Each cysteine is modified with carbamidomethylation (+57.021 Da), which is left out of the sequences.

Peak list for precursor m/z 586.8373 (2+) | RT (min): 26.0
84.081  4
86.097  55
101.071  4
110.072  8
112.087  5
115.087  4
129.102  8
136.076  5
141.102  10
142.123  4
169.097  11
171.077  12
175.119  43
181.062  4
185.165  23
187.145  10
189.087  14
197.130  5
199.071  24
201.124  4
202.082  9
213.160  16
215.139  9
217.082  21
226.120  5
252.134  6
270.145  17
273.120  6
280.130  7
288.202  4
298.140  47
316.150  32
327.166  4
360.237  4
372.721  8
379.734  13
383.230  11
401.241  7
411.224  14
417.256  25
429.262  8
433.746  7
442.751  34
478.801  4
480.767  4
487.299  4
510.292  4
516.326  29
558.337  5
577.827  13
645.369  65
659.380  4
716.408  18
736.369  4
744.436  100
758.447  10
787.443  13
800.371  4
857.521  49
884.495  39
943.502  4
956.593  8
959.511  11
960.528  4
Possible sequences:
* ESVIVEVGGKR	almost certain
Modified residues: none | Precursor error: +3.4 ppm | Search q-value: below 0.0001 | From protein: biotin carboxylase (accC, Q0RRE8) | Location: 469-479 | Protein's organism: Frankia alni | Observed mass: 1171.660 Da
Peak labels:
84.081	imm K-NH3
86.097	imm L/I
112.087	imm R-NH3
175.119	y(1)
185.165	int. VI-CO
189.087	a(2)
199.071	b(2)-H2O
213.160	int. VI
217.082	b(2)
298.140	b(3)-H2O
316.150	b(3)
360.237	y(3)
372.721	y(7)^2
411.224	b(4)-H2O
417.256	y(4)
429.262	y(8)^2
478.801	y(9)^2
510.292	b(5)-H2O
516.326	y(5)
577.827	precursor-H2O^2
645.369	y(6)
744.436	y(7)
857.521	y(8)
956.593	y(9)
Looks chimeric with: STVPAGTAAGIAR (2+, m/z 586.33): y(5) 487.299, y(6) 558.337, y(7) 659.380, y(8) 716.408, y(9) 787.443, y(10) 884.495

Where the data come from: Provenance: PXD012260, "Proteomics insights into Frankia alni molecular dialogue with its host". Sample species: Frankia alni ACN14a. Recorded for this sample: strain: ACN14a. Cleaved with trypsin. The mass spectrometer was Q Exactive.